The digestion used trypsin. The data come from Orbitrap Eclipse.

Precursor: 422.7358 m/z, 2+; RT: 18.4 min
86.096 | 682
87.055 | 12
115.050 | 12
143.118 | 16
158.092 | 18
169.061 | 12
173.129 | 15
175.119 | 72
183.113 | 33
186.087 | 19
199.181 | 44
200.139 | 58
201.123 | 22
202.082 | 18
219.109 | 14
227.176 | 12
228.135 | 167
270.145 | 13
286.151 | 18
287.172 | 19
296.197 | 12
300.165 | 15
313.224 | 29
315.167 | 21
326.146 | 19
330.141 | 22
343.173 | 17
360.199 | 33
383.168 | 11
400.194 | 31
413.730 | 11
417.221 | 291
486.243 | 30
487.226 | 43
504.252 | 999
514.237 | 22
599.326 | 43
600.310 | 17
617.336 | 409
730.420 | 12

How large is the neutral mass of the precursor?
843.457 Da. Working: subtract the proton mass 1.00728 from the m/z, then multiply by 2.

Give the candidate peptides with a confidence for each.
1) GGLLSGGQR (confidence 99%)

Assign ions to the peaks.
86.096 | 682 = imm. L/I
87.055 | 12 = a2
115.050 | 12 = b2
143.118 | 16 = ?
158.092 | 18 = y1-NH3
169.061 | 12 = ?
173.129 | 15 = int. LS-CO
175.119 | 72 = y1
183.113 | 33 = int. LS-H2O
186.087 | 19 = int. GQ
199.181 | 44 = int. LL-CO
200.139 | 58 = a3
201.123 | 22 = int. LS
202.082 | 18 = int. SGG
219.109 | 14 = ?
227.176 | 12 = int. LL
228.135 | 167 = b3
270.145 | 13 = ?
286.151 | 18 = y2-NH3
287.172 | 19 = ?
296.197 | 12 = ?
300.165 | 15 = y6-H2O 2+
313.224 | 29 = ?
315.167 | 21 = int. LSGG
326.146 | 19 = ?
330.141 | 22 = int. SGGQ
343.173 | 17 = y3-NH3
360.199 | 33 = y3
383.168 | 11 = ?
400.194 | 31 = y4-NH3
413.730 | 11 = precursor-H2O 2+
417.221 | 291 = y4
486.243 | 30 = y5-H2O
487.226 | 43 = y5-NH3
504.252 | 999 = y5
514.237 | 22 = ?
599.326 | 43 = y6-H2O
600.310 | 17 = y6-NH3
617.336 | 409 = y6
730.420 | 12 = y7